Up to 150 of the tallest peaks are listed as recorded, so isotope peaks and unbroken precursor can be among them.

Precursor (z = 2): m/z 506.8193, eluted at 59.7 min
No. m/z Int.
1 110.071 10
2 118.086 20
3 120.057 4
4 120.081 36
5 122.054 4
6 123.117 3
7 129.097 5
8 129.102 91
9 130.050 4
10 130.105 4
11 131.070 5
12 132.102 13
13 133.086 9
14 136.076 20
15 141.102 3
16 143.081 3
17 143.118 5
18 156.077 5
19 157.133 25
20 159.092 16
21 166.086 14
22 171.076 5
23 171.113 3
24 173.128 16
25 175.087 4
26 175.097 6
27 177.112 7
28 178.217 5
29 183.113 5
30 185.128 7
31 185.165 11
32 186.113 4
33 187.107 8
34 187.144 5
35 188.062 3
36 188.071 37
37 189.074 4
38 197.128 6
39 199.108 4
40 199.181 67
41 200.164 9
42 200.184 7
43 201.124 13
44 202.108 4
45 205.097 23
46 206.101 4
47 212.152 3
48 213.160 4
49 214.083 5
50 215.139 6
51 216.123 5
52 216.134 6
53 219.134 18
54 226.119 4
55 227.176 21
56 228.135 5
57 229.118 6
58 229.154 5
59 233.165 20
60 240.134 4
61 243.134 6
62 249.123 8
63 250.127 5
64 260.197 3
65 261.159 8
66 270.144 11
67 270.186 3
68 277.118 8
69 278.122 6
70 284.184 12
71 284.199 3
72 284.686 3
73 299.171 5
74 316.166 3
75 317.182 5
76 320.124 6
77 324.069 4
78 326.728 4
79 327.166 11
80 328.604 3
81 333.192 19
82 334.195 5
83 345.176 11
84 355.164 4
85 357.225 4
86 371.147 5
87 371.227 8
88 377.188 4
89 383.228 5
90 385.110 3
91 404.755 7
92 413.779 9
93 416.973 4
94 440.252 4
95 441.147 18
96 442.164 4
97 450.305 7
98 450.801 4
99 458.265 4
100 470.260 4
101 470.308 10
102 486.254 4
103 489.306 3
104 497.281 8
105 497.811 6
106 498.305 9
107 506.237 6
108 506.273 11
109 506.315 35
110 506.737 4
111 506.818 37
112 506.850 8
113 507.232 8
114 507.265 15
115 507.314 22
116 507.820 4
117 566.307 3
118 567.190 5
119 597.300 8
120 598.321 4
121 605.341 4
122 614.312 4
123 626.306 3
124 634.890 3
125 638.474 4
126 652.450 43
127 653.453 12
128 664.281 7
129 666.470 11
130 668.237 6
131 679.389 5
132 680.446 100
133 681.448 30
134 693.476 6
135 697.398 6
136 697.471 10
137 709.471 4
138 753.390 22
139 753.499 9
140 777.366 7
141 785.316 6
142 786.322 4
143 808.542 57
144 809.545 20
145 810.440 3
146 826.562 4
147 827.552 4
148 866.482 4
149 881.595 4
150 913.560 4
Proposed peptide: VTRLPIKW
Assignment confidence: 99%
Formula: C49H81N13O10
Calculated monoisotopic mass: 1011.6229 Da
Error: +1.1 ppm
Bonds covered: 7 of 7
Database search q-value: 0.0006
Source protein: Protein-tyrosine kinase 2-beta (PTK2B, Q14289)
Position in protein: 584-591
Taxon: Homo sapiens
Observed mass: 1011.624 Da
Residues the ladder does not order: none
Marked peaks:
159.09: W immonium
173.13: a2+
183.11: b2-H2O+
201.12: b2+
205.10: y1+
206.10: y1+ isotope
284.18: b5++
284.69: b5++ isotope
316.17: y2-NH3+
333.19: y2+
334.20: y2+ isotope
357.23: b3+
470.31: b4+
497.81: parent-H2O++
498.31: parent-NH3++
506.82: parent++
652.45: a6+
653.45: a6+ isotope
680.45: b6+
681.45: b6+ isotope
808.54: b7+
809.55: b7+ isotope
913.56: y7+

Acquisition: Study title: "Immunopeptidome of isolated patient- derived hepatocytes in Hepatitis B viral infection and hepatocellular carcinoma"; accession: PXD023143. Origin (species): Homo sapiens. Conditions of this sample: extract: HLA-I bound peptides (immunoprecipitation). The peptides under study were measured in the absence of a protease digestion step. The mass spectrometer used was Orbitrap Fusion Lumos, with HCD as the fragmentation method.